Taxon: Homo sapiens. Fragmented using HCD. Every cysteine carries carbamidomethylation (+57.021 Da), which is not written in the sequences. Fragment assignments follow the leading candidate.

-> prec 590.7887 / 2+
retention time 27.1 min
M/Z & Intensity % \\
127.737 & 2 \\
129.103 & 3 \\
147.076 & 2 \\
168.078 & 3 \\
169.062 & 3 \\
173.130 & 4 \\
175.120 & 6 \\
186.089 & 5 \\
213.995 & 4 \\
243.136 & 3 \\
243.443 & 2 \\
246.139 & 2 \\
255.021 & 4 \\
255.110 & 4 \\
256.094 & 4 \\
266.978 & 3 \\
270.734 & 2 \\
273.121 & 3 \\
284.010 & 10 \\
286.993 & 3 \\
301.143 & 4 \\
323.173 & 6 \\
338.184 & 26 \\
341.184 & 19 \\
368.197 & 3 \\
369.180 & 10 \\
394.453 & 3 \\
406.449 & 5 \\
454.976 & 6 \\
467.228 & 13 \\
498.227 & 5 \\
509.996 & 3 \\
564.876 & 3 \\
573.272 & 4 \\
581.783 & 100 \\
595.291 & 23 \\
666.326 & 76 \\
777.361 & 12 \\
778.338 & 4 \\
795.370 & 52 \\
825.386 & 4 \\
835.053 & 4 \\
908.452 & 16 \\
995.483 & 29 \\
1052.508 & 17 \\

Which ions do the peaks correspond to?
y1 = 175.120; y2 = 338.184; y3 = 467.228; y4 = 595.291; y5 = 666.326; y6 = 795.370; y7 = 908.452; y8 = 995.483; y9 = 1052.508; b2 = 186.089; b3 = 273.121; y6-H2O = 777.361; y6-NH3 = 778.338; b2-H2O = 168.078; b2-NH3 = 169.062; b3-H2O = 255.110; b3-NH3 = 256.094; b4-H2O = 368.197; b4-NH3 = 369.180; b5-NH3 = 498.227; b8-H2O = 825.386; precursor-H2O^2+ = 581.783; internal LE = 243.136

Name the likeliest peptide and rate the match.
QGSLEAQEYR - almost certain, 99%

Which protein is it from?
Leukocyte immunoglobulin-like receptor subfamily B member 2 (LILRB2, Q8N423), residues 50 to 59.

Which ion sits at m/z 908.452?
That's y7 at m/z 908.452, in other words the last 7 residues (LEAQEYR), charge 1+.